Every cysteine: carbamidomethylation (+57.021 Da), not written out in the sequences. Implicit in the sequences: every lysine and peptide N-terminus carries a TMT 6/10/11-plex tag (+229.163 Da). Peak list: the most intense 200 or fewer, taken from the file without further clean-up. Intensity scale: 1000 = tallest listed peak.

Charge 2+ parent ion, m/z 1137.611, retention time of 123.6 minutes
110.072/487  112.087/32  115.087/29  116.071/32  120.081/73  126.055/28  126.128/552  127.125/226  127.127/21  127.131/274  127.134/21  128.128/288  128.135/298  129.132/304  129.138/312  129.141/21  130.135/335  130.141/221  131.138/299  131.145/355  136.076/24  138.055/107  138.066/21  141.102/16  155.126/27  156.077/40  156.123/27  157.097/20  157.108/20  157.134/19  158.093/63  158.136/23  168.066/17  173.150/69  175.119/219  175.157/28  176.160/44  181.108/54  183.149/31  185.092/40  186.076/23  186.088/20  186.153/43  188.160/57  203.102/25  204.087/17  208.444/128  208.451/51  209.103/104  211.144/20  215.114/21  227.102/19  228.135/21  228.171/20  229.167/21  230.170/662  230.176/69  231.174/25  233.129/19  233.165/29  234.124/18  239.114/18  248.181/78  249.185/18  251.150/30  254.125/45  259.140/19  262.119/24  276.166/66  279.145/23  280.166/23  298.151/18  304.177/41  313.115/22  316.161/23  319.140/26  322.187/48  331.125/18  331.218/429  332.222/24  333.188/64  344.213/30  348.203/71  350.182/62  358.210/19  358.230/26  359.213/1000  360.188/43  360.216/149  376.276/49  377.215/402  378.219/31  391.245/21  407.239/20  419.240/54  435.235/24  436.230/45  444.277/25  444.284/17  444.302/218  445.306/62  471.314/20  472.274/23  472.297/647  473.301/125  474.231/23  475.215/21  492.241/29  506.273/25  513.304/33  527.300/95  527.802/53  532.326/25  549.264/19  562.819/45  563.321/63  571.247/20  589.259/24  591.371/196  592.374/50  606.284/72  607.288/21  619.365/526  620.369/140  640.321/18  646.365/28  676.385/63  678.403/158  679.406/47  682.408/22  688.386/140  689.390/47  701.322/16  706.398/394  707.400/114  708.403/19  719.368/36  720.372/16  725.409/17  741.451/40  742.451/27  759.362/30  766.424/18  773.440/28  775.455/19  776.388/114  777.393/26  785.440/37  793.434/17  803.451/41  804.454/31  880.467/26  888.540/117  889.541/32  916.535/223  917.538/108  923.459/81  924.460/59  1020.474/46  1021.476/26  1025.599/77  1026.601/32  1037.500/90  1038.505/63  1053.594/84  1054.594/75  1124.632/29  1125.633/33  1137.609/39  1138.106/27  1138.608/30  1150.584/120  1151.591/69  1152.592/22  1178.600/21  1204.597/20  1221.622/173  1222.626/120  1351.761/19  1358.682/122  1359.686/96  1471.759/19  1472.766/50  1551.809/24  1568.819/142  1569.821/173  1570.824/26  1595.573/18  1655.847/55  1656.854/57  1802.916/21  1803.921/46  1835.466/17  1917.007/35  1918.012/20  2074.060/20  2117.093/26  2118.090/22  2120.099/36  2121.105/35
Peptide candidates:
#1 ELFSPLHALNFGIGGDTTR | 99%
Mods: only the fixed ones | Calculated monoisotopic mass: 2273.2007 Da | Measured neutral mass: 2273.207 Da | Order taken from the database: none
Explained peaks: 110.072 immonium H; 112.087 immonium R-NH3; 120.081 immonium F; 126.128 tag reporter; 127.125 tag reporter; 127.127 tag reporter; 127.131 tag reporter; 127.134 tag reporter; 128.128 tag reporter; 128.135 tag reporter; 129.132 tag reporter; 129.138 tag reporter; 129.141 tag reporter; 130.135 tag reporter; 130.141 tag reporter; 131.138 tag reporter; 131.145 tag reporter; 157.097 int. SP-CO; 157.108 y(1)-H2O; 158.093 y(1)-NH3; 175.119 y(1); 181.108 int. HA-CO; 183.149 int. PL-CO; 185.092 int. SP; 203.102 int. TT; 209.103 int. HA; 211.144 int. PL; 228.135 int. LN; 230.170 whole tag; 231.174 whole tag 13C; 234.124 int. NF-CO; 251.150 int. LH; 259.140 y(2)-NH3; 262.119 int. NF; 276.166 y(2); 319.140 int. NFG; 322.187 int. LHA; 331.125 int. GGDT; 331.218 a(1); 332.222 a(1) 13C; 348.203 int. PLH; 359.213 b(1); 360.188 y(3)-NH3; 360.216 b(1) 13C; 377.215 y(3); 378.219 y(3) 13C; 419.240 int. PLHA; 435.235 int. SPLH; 436.230 int. HALN; 444.302 a(2); 445.306 a(2) 13C; 472.297 b(2); 473.301 b(2) 13C; 474.231 y(4)-H2O; 475.215 y(4)-NH3; 492.241 y(4); 532.326 int. PLHAL; 549.264 y(5); 589.259 y(6)-NH3; 591.371 a(3); 592.374 a(3) 13C; 606.284 y(6); 607.288 y(6) 13C; 619.365 b(3); 620.369 b(3) 13C; 646.365 int. PLHALN; 676.385 b(10)^2; 678.403 a(4); 679.406 a(4) 13C; 688.386 b(4)-H2O; 689.390 b(4)-H2O 13C; 706.398 b(4); 707.400 b(4) 13C; 708.403 b(4) 13C2; 719.368 y(7); 720.372 y(7) 13C; 759.362 y(8)-NH3; 775.455 a(5); 776.388 y(8); 777.393 y(8) 13C; 785.440 b(5)-H2O; 803.451 b(5); 804.454 b(5) 13C; 888.540 a(6); 889.541 a(6) 13C; 916.535 b(6); 917.538 b(6) 13C; 923.459 y(9); 924.460 y(9) 13C; 1020.474 y(10)-NH3; 1021.476 y(10)-NH3 13C; 1025.599 a(7); 1026.601 a(7) 13C; 1037.500 y(10); 1038.505 y(10) 13C; 1053.594 b(7); 1054.594 b(7) 13C; 1124.632 b(8); 1125.633 b(8) 13C; 1137.609 precursor^2; 1138.106 precursor^2 13C; 1138.608 precursor^2 13C2; 1150.584 y(11); 1151.591 y(11) 13C; 1152.592 y(11) 13C2; 1204.597 y(12)-NH3; 1221.622 y(12); 1222.626 y(12) 13C; 1351.761 b(10); 1358.682 y(13); 1359.686 y(13) 13C; 1471.759 y(14); 1568.819 y(15); 1569.821 y(15) 13C; 1570.824 y(15) 13C2; 1655.847 y(16); 1656.854 y(16) 13C; 1802.916 y(17)

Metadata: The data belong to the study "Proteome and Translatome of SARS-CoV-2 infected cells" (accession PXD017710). Sample organism: Homo sapiens. Conditions of this sample: run type: fraction series; material: cells; fraction: 8. Digestion: trypsin. Spectra from Q Exactive HF, fragmentation method HCD.